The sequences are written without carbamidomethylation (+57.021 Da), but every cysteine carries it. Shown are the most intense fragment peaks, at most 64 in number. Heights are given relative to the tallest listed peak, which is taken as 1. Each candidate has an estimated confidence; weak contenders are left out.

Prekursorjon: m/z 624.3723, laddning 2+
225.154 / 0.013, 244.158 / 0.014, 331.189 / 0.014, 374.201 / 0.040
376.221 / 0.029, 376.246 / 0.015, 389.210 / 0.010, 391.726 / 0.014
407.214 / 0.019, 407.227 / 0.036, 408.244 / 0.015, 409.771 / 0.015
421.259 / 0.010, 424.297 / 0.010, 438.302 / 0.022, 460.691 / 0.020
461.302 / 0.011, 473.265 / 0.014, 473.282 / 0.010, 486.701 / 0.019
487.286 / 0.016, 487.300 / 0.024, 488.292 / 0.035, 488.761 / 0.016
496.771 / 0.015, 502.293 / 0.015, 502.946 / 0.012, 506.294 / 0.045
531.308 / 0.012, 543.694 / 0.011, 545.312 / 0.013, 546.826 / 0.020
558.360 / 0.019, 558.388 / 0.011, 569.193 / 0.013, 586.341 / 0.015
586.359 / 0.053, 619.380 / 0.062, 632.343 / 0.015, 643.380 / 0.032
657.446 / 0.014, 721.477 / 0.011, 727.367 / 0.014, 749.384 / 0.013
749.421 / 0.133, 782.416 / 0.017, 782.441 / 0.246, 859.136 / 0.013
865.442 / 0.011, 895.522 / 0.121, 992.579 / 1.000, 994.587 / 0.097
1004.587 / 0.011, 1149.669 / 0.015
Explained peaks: 407.227 = y3 +YPK | 506.294 = y4 +V | 619.380 = y5 +L | 782.441 = y6 +Y | 391.726 = y6^2 | 895.522 = y7 +L | 992.579 = y8 +P | 1004.587 = b9 | 376.221 = YLV internal | 586.359 = PLYLV internal | 749.421 = PLYLVY internal
Sequence: VGVPLYLVYPK
Conf.: 0.99
Other contenders: nothing close
Mods: none
Elemental formula: C63H98N12O14
Calculated monoisotopic mass: 1246.7325 Da
Mass error: -2.0 ppm
Share of listed intensity explained: 69%
Source protein: Thiol:disulfide interchange protein DsbD (CCNA_00217, A0A0H3C693)
Organism: Caulobacter vibrioides
Observed mass: 1246.730 Da

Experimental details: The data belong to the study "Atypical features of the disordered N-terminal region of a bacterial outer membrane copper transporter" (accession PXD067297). The analysed material came from Caulobacter vibrioides NA1000. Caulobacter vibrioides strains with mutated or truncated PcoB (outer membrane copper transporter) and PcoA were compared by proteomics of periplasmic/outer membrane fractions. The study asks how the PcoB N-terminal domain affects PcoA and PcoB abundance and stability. Sample details: strain: NA1000; medium: PYE. The proteins had been digested by trypsin. MS instrument: timsTOF Pro.